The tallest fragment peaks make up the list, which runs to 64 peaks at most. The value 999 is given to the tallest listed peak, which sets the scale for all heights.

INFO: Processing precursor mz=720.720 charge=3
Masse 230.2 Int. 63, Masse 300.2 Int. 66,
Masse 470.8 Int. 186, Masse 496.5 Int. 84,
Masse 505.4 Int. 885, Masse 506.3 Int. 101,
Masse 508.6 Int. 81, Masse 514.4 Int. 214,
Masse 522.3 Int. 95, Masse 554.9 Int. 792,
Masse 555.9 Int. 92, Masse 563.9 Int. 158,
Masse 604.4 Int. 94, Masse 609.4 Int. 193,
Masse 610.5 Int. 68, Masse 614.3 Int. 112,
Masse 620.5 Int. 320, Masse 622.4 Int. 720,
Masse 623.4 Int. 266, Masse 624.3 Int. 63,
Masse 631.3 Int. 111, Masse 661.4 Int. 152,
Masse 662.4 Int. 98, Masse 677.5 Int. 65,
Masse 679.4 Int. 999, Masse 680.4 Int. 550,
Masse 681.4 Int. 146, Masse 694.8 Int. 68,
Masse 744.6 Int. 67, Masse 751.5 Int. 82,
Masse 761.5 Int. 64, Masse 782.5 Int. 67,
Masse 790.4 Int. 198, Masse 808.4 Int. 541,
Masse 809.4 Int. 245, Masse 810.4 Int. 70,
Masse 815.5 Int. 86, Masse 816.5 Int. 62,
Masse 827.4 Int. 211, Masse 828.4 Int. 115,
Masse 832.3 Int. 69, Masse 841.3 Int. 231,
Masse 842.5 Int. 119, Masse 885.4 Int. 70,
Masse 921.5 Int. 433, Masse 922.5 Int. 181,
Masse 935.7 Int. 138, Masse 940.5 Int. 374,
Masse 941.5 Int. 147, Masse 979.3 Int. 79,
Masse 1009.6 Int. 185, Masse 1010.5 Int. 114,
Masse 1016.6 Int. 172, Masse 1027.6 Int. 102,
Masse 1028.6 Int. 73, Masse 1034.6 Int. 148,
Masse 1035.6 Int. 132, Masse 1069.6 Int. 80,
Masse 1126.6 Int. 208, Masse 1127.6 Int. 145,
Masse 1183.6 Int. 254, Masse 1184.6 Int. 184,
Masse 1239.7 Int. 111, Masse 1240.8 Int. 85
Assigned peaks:
- b8++, 470.8
- b9++, 514.4
- b10-H2O++, 554.9
- b10++, 563.9
- y6-H2O, 604.4
- b5-NH3, 614.3
- b11++, 620.5
- y6, 622.4
- y6 isotope, 623.4
- b5, 631.3
- y7-H2O, 661.4
- y7, 679.4
- y7 isotope, 680.4
- y8-H2O, 790.4
- y8, 808.4
- y8 isotope, 809.4
- b7, 841.3
- b7 isotope, 842.5
- y9, 921.5
- b17++, 935.7
- b8, 940.5
- b8 isotope, 941.5
- b18++, 979.3
- b9-H2O, 1009.6
- y10-H2O, 1016.6
- b9, 1027.6
- b9 isotope, 1028.6
- y10, 1034.6
- b10, 1126.6
- b10 isotope, 1127.6
- b11, 1239.7
- b11 isotope, 1240.8
Sequence: (cam)-NSDRTPLVSVLLEGPPHSGK, 0.45; alternatively NSD(cam)RTPLVSVLLEGPPHSGK, 0.10
Observed mass: 2159.138 Da

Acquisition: Species in the dataset: Mus musculus and Rattus norvegicus. Brain or neuron membrane fractions solubilized in CL-91, affinity-purified, run briefly on SDS-PAGE, lanes cut in two sections, in-gel trypsin digest; nanoLC C18, acetic acid/acetonitrile gradient, Orbitrap Elite (CID top10) or Q Exactive HF-X (HCD top25), positive mode. Conditions of this sample: material: brain membrane fraction; treatment: affinity purification with anti-NRX1A; method: Orbitrap Elite, CID top10. Enzyme used for proteolysis: trypsin. Fragment tolerance: 0.5 m/z.